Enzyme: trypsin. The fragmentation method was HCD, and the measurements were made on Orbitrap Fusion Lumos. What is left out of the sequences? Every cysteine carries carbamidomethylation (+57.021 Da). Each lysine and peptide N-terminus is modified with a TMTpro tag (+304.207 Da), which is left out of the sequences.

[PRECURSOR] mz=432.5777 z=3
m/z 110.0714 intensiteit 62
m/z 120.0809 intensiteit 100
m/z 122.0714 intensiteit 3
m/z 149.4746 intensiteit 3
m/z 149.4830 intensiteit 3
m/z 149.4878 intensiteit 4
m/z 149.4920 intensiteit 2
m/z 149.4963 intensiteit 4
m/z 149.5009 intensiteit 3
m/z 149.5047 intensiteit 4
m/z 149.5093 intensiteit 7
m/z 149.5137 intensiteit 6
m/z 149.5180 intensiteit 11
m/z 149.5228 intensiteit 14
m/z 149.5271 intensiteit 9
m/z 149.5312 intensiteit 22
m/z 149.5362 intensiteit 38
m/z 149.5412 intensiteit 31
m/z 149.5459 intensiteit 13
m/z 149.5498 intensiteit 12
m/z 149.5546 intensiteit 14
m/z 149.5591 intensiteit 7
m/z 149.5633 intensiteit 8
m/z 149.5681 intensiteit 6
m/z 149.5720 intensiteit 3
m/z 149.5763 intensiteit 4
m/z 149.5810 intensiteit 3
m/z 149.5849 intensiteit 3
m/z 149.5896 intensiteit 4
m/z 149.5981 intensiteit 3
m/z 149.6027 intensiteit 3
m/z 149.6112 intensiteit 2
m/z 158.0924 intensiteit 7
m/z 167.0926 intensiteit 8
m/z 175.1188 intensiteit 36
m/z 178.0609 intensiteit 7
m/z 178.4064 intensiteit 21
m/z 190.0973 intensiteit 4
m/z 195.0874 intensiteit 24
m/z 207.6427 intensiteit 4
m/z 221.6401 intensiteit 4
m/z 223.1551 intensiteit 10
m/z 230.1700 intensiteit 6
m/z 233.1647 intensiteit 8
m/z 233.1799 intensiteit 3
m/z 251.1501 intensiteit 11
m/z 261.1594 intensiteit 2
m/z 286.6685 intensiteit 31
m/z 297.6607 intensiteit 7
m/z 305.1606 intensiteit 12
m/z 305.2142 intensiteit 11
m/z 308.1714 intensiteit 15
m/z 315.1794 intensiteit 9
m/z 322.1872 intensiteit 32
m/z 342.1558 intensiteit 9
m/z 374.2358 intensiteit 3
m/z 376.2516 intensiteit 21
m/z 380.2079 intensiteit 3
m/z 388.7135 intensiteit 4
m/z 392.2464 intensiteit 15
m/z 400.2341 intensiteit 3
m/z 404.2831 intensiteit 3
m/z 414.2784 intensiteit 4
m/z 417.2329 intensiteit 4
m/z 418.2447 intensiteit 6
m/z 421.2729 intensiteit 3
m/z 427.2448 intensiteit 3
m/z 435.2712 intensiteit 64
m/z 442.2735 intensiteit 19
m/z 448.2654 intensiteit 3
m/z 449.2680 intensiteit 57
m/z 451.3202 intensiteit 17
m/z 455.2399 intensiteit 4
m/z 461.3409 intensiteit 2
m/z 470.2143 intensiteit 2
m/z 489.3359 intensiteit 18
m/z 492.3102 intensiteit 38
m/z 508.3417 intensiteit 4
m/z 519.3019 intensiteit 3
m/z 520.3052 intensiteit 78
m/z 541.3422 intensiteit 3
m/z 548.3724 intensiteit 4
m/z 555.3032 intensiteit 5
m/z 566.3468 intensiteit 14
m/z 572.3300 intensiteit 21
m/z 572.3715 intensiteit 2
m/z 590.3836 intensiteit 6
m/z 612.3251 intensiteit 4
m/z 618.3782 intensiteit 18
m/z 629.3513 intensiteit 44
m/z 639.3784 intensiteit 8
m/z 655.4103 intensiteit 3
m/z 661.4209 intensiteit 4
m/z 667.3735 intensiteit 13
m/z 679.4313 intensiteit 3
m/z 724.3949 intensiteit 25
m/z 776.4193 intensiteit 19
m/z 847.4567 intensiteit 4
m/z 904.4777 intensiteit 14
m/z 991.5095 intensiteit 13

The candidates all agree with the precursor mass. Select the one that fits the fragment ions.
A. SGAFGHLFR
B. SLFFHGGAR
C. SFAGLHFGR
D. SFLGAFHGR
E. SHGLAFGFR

Answer: A
Matched b and y fragment ions: 16 for A, 3 for B, 6 for C, 3 for D and 4 for E.

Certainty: 99%
Assigned peaks: y1 (175.1188); y2 (322.1872); y3 (435.2712); y4 (572.3300); y4²⁺ (286.6685); y5 (629.3513); y5²⁺ (315.1794); y6 (776.4193); y6²⁺ (388.7135); y7 (847.4567); y8 (904.4777); b1 (392.2464); b2 (449.2680); b3 (520.3052); b4 (667.3735); b5 (724.3949); y1-NH3 (158.0924); y2-NH3 (305.1606); y3-NH3 (418.2447); y4-NH3 (555.3032); y5-NH3 (612.3251); a2 (421.2729); a3 (492.3102); a4 (639.3784); int. GH-CO (167.0926); int. GH (195.0874); int. HL-CO (223.1551); int. LF-CO (233.1647); int. HL (251.1501); int. LF (261.1594); int. GHL (308.1714); int. FGH (342.1558); int. FGHL (455.2399); imm(H) (110.0714); imm(F) (120.0809); intact tag (305.2142)